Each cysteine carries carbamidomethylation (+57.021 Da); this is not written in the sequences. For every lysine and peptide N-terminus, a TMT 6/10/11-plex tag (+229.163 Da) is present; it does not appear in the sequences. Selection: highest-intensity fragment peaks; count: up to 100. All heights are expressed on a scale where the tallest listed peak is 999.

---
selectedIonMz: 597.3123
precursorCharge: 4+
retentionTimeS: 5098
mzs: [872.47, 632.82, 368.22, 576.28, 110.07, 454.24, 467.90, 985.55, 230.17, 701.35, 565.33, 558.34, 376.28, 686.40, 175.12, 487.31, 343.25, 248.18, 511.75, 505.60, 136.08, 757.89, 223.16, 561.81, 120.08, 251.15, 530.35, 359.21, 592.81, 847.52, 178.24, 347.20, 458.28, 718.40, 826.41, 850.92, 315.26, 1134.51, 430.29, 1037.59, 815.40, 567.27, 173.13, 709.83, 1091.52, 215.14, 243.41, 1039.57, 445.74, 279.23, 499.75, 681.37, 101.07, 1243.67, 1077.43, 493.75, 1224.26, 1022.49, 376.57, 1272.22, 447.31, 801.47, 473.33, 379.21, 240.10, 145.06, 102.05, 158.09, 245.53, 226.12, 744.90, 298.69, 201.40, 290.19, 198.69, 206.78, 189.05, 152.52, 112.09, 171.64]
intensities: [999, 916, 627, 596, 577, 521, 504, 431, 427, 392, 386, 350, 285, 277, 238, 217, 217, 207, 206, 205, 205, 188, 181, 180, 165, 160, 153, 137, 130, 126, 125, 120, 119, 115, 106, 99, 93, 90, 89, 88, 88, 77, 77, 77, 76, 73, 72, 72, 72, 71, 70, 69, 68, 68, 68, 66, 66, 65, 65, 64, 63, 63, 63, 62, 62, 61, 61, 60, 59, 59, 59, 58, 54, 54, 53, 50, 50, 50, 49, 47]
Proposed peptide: LSGAQADLHIEDGDSIRFGR
Confidence: 0.99
Also possible: none close
Mods: only the fixed ones
Chemical formula: C99[13C]4H165N30[15N]O34
Precursor mass error: -1.6 ppm
Explained intensity: 73%
Bond coverage: 15 of 19
Protein's organism: Felis catus
Precursor neutral mass: 2385.220 Da
Order not fixed by the main ion series: G13-D14, S15-R17, F18-G19
Labelled peaks: b7 (872.47), y11++ (632.82), y6++ (368.22), y10++ (576.28), imm. H (110.07), y8++ (454.24), y12+++ (467.90), b8 (985.55), intact tag (230.17), y12++ (701.35), b4 (558.34), b5 (686.40), y1 (175.12), b3 (487.31), b1 (343.25), y9++ (511.75), y13+++ (505.60), y13++ (757.89), internal LH-CO (223.16), b9++ (561.81), imm. F (120.08), internal LH (251.15), a4 (530.35), y6-H2O++ (359.21), p-H2O++++ (592.81), y6-NH3 (718.40), b14++ (826.41), y15++ (850.92), a1 (315.26), y10-NH3 (1134.51), b2 (430.29), y14++ (815.40), y10-H2O++ (567.27), imm. Q (101.07), y3 (379.21), internal SG (145.06), imm. E (102.05), y1-NH3 (158.09), imm. R-NH3 (112.09)

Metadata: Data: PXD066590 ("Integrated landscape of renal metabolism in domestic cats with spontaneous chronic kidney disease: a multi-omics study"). Sample species: Felis catus. Enzyme used for proteolysis: trypsin. Analysis was carried out on Orbitrap Fusion Lumos.